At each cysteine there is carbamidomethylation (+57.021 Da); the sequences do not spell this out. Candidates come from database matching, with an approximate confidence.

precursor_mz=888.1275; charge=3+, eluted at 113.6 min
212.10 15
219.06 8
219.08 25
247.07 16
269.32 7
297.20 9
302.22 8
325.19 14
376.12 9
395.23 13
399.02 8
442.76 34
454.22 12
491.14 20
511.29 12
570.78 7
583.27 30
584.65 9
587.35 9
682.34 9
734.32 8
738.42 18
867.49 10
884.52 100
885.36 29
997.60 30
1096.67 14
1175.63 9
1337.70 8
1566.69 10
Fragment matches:
* 587.35 = y5
* 884.52 = y7 +PK[Lactyl]
* 442.76 = y7^2
* 997.60 = y8 +L
* 1096.67 = y9 +V
* 247.07 = b2 +DM
* 376.12 = b3 +E
* 491.14 = b4 +D
* 885.36 = b8
* 1566.69 = b14
* 867.49 = y7-17
* 219.08 = a2
* 212.10 = int(PN)
* 325.19 = int(PNI)
* 395.23 = int(PTPV)
* 511.29 = int(PK[Lactyl]NV)
* 583.27 = int(PNIEE)
* 682.34 = int(PNIEEV)
Sequence: DMEDPTPVPNIEEVVLPK[Lactyl]NVNLK (uncertain)
Measured neutral mass: 2661.361 Da

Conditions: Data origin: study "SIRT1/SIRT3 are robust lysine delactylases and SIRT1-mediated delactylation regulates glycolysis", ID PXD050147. This sample is of Homo sapiens origin. HepG2 cell lysates were digested in solution with trypsin. Peptides were enriched with pan anti-Kla or pan anti-Kac antibody beads in NETN buffer, eluted with 0.1% TFA, and analysed label-free on a Q Exactive HF. Experimental condition: strain: HepG2; material: cells; health: hepatoblastoma; genotype: SIRT1 knockout; extract: lysine lactylation peptide enrichment (pan anti-Kla). Digestion: trypsin. Recorded with HCD fragmentation (instrument: Q Exactive HF).